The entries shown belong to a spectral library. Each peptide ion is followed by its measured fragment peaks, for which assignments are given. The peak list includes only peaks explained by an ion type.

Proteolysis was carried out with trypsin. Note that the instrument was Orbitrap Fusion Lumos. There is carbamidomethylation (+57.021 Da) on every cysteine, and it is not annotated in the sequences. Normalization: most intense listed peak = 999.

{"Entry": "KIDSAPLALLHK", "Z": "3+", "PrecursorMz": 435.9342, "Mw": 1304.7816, "peak_mz": [110.071,129.102,130.085,147.112,157.133,183.149,185.128,201.123,211.143,214.191,223.154,229.119,251.150,255.673,258.144,266.161,282.180,284.171,291.191,298.211,353.219,357.215,364.233,379.246,395.265,397.255,426.231,444.242,487.287,497.267,508.349,510.338,515.281,581.375,612.333,694.465,697.419,707.405,725.415,791.515,796.456], "int": [254,284,59,85,40,127,37,24,58,26,40,22,152,29,45,267,38,495,28,32,31,38,63,40,34,243,80,80,211,215,22,193,999,595,112,220,27,24,127,350,85], "ion": ["imm. H","y1-H2O","y1-NH3","y1","internal LA-CO","internal PL-CO","internal LA","internal ID-CO","internal PL","a2","internal LH-CO","internal ID","internal LH","y4++","b5++","y2-H2O","internal APL","y2","y5++","internal LAL","internal APLA","b3","internal LLH","y3-H2O","internal PLAL","y3","b4-H2O","b4","a5","b5-H2O","internal PLALL","y4","b5","y5","b6","y6","a7","b7-H2O","b7","y7","b8"]}
Match confidence: confident